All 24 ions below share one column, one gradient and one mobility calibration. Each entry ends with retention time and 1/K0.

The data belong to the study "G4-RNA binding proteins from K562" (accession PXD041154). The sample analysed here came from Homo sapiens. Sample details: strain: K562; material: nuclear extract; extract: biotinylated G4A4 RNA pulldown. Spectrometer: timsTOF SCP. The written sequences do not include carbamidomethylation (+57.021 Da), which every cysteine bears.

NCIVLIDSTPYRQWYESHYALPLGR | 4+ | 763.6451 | 36.5 min | 0.972
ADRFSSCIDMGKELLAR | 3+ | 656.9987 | 28.5 min | 0.910
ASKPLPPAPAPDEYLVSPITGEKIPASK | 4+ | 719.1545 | 27.3 min | 0.955
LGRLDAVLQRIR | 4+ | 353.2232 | 25.7 min | 0.713
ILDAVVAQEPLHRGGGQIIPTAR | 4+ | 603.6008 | 24.7 min | 0.925
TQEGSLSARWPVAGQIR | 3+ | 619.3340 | 24.9 min | 0.826
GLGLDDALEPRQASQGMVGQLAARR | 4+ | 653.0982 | 28.1 min | 0.904
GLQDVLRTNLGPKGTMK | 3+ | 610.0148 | 24.8 min | 0.839
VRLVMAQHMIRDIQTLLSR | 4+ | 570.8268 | 40.4 min | 0.837
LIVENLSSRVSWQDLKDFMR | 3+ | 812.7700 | 38.8 min | 1.036
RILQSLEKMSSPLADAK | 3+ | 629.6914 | 25.0 min | 0.907
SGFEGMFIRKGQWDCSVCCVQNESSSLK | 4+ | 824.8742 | 30.3 min | 0.841
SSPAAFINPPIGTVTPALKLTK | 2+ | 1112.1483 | 32.6 min | 1.235
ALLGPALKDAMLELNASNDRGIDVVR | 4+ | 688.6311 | 37.8 min | 0.915
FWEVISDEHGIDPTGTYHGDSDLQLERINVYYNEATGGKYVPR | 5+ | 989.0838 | 35.9 min | 1.156
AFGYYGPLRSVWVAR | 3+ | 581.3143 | 33.1 min | 0.834
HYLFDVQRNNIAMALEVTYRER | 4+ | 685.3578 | 34.4 min | 0.960
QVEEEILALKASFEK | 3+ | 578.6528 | 34.4 min | 0.854
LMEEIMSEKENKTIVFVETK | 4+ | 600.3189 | 27.4 min | 0.908
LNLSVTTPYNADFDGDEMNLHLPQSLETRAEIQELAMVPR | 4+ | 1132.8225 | 41.7 min | 1.046
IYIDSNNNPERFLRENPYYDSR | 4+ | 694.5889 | 29.5 min | 0.894
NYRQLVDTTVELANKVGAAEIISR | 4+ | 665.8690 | 41.4 min | 0.903
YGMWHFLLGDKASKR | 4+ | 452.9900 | 27.5 min | 0.730
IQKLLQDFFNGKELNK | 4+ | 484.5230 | 30.5 min | 0.794